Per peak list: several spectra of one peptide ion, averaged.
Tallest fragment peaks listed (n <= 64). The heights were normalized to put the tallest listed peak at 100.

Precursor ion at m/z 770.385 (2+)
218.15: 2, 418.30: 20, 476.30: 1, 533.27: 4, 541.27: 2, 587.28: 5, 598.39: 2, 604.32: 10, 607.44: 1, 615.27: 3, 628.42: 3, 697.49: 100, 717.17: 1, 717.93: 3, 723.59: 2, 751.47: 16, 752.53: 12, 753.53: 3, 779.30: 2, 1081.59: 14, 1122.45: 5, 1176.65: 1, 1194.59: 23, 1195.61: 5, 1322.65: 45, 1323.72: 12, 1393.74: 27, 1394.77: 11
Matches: {"[iTRAQ8plex]-IDDMSSQLQAQ": "near certain, 99%"}
Mods: an iTRAQ 8-plex tag on the N-terminus | Molecular formula: C56[13C]7H106N17[15N]O24S | Calculated mass: 1538.7553 Da | Explained intensity: 58% | Backbone bonds with an ion: 8 of 10 | Source protein: Nascent polypeptide-associated complex subunit alpha-like protein 4 (At4g10480, Q9SZY1) | Residues: 123-133 | Organism: Arabidopsis thaliana
Peaks accounted for: 1322.65 (b9), 1393.74 (b10), 1194.59 (b8), 418.30 (b1), 751.47 (a4), 1081.59 (b7), 1323.72 (b9 isotope), 1394.77 (b10 isotope), 1195.61 (b8 isotope), 1122.45 (y10), 587.28 (y5), 533.27 (b2), 779.30 (b4), 218.15 (y2), 1176.65 (b8-H2O)

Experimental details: organism=Arabidopsis thaliana. Fragmentation by CID. The fragment scans are low resolution (about ±0.5 m/z).